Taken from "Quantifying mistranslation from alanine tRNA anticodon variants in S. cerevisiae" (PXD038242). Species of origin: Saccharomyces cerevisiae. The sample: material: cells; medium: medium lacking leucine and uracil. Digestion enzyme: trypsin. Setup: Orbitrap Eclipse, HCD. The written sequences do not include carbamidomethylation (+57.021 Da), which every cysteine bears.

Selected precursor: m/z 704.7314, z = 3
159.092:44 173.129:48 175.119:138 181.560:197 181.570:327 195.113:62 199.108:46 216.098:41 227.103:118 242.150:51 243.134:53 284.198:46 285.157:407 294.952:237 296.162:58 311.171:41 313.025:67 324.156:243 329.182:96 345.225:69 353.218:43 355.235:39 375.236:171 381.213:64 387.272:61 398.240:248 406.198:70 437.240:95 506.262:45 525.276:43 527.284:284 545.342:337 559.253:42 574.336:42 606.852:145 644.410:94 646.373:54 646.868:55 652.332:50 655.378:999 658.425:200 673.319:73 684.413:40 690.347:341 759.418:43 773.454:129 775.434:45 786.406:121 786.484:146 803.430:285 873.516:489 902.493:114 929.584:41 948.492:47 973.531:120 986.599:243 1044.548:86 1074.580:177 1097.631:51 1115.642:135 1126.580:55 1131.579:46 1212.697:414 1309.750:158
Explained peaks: 175.12 -> y1+ +R, 375.24 -> y3+ +SL, 545.34 -> y4+ +K[Acetyl], 658.43 -> y5+ +L, 786.48 -> y6+ +Q, 873.52 -> y7+ +S, 986.60 -> y8+ +L, 1115.64 -> y9+ +E, 1212.70 -> y10+ +P, 606.85 -> y10++, 1309.75 -> y11+ +P, 655.38 -> y11++, 285.16 -> b2+ +NK[Acetyl], 398.24 -> b3+ +L, 527.28 -> b4+ +E, 690.35 -> b5+ +Y, 803.43 -> b6+ +I, 1126.58 -> b9+ +PPE, 1097.63 -> y9-H2O+, 646.37 -> y11-H2O++, 646.87 -> y11-NH3++, 381.21 -> b3-NH3+, 673.32 -> b5-NH3+, 786.41 -> b6-NH3+, 775.43 -> a6+, 195.11 -> internal-PP, 199.11 -> internal-PE-CO, 216.10 -> internal-SQ, 227.10 -> internal-PE, 242.15 -> internal-QL, 243.13 -> internal-LE, 284.20 -> internal-K[Acetyl]L, 311.17 -> internal-LSQ-H2O, 324.16 -> internal-PPE, 329.18 -> internal-LSQ, 406.20 -> internal-LEY, 437.24 -> internal-IPPE, 652.33 -> internal-PPELSQ
Hits:
#1 NK[Acetyl]LEYIPPELSQLK[Acetyl]SLR [strong]
From protein: Adenylate cyclase (CYR1, P08678)
Residues the ladder does not order: N1-K2, S15-L16